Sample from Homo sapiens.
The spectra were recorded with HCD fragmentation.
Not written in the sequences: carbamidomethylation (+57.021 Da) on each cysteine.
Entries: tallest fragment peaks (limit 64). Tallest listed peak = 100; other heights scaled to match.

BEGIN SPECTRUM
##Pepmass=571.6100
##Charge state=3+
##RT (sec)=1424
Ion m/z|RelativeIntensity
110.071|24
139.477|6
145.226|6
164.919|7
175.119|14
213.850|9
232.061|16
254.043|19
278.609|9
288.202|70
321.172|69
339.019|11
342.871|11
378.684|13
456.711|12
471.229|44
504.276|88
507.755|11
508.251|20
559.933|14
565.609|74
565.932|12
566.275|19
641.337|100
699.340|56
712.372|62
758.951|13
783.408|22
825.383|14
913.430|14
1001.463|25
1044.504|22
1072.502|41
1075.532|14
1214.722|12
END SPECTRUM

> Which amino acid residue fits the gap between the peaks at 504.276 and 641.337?
The gap equals 137.061 and corresponds to histidine (H), which has a residue mass of 137.059.

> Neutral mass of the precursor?
1711.808 Da, from (m/z − 1.00728) × 3.

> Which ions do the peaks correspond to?
175.119: y_1 +R, 288.202: y_2 +I, 504.276: y_4 +SE, 641.337: y_5 +H, 321.172: y_5²⁺, 712.372: y_6 +A, 783.408: y_7 +A, 507.755: y_10²⁺ +GSS, 471.229: b_4, 699.340: b_6 +LN(deam), 378.684: b_7²⁺ +G, 1001.463: b_10 +SSA, 1072.502: b_11 +A, 825.383: b_8-H2O, 456.711: b_9-H2O²⁺, 1044.504: a_11, 565.609: precursor-H2O³⁺, 110.071: imm H

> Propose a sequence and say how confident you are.
REGQLN(deam)GSSAAHSEIR
Confidence: strong, 90%

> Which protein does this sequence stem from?
Protein FAM118B (FAM118B, Q9BPY3), residues 332 to 347.

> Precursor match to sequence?
Calculated m/z: 571.6152; error: -9.1 ppm.

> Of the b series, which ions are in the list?
b4, b6, b7, b10 and b11.